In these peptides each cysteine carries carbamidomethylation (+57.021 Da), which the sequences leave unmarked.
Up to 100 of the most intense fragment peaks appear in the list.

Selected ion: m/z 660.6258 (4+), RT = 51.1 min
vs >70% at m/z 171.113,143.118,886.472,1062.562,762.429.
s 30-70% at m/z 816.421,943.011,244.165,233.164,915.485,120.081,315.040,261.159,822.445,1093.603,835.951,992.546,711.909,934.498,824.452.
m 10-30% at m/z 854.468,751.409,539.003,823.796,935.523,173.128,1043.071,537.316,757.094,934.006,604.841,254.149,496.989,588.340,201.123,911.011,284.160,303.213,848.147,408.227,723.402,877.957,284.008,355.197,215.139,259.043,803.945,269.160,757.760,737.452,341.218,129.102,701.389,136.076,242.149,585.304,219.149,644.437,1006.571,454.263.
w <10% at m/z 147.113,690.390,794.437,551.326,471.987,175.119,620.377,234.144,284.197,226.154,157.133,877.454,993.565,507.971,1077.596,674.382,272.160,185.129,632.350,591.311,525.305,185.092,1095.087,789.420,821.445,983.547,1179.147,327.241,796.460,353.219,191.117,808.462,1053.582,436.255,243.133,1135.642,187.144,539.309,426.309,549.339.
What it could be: {"VALGITTVLTM[+15.9949]TTINTHLRETLPK": "99%"}
PTMs: oxidation on M11 | Chemical formula: C116H203N31O36S | Monoisotopic mass: 2638.4728 Da | Matched intensity: 45% | Backbone bonds with an ion: 14 of 23 | Residues the ladder does not order: V1-A2, T13-I14, N15-L22
Identified fragments: 147.113 -> y1, 244.165 -> y2, 604.841 -> y10^2, 711.909 -> y12^2, 762.429 -> y13^2, 835.951 -> y14^2, 886.472 -> y15^2, 591.311 -> y15^3, 943.011 -> y16^2, 992.546 -> y17^2, 1043.071 -> y18^2, 1093.603 -> y19^2, 823.796 -> y22^3, 171.113 -> b2, 284.197 -> b3, 341.218 -> b4, 129.102 -> y1-H2O, 226.154 -> y2-H2O, 1077.596 -> y9-NH3, 539.309 -> y9-NH3^2, 803.945 -> y14-CH4SO^2, 854.468 -> y15-CH4SO^2, 877.957 -> y15-NH3^2, 911.011 -> y16-CH4SO^2, 934.006 -> y16-H2O^2, 934.498 -> y16-NH3^2, 983.547 -> y17-H2O^2, 737.452 -> b8-H2O, 143.118 -> a2, 242.149 -> ALG internal, 254.149 -> GIT-H2O internal, 272.160 -> GIT internal

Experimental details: The sample analysed here came from Homo sapiens. Proteins were subjected to digestion with trypsin. Fragmentation was done with HCD.